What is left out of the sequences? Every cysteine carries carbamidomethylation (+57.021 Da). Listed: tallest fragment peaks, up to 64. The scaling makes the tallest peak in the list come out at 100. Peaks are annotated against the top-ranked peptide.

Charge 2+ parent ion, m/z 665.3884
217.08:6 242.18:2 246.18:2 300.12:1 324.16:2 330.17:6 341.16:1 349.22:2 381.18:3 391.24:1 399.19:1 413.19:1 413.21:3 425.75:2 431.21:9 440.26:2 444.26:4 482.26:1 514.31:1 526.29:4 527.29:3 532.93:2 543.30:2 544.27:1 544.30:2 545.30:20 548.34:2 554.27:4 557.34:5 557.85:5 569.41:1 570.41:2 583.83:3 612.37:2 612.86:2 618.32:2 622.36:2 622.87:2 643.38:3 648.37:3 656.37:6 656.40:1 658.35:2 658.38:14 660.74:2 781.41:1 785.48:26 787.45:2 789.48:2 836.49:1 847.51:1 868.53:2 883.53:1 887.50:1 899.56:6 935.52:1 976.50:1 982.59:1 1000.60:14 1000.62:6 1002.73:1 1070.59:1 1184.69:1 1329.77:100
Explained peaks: 246.18 y2 +VK, 545.30 y5 +PDS, 658.38 y6 +L, 899.56 y8 +IK, 1000.60 y9 +T, 557.34 y10^2 +I, 217.08 b2 +SE, 330.17 b3 +I, 431.21 b4 +T, 544.30 b5 +I, 785.48 b7 +KL, 527.29 y5-H2O, 982.59 y9-H2O, 548.34 y10-H2O^2, 612.86 y11-H2O^2, 413.21 b4-H2O, 526.29 b5-H2O, 656.37 precursor-H2O^2, 1329.77 precursor, 300.12 int. PDS, 399.19 int. PDSV
Possible sequences: {"SEITIKLPDSVK": "99%"}
Chemical formula: C59H104N14O20
Error: +5.3 ppm
Explained intensity: 73%
Peptide ends: one end was not made by the enzyme

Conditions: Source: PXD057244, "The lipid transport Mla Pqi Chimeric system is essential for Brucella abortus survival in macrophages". The sample under study is from Brucella abortus. Experimental condition: material: cell lysate; extract: Strep-tag affinity pull-down of MpcA (MagStrep XT beads). Proteolytic enzyme: trypsin. Data acquired on timsTOF Pro.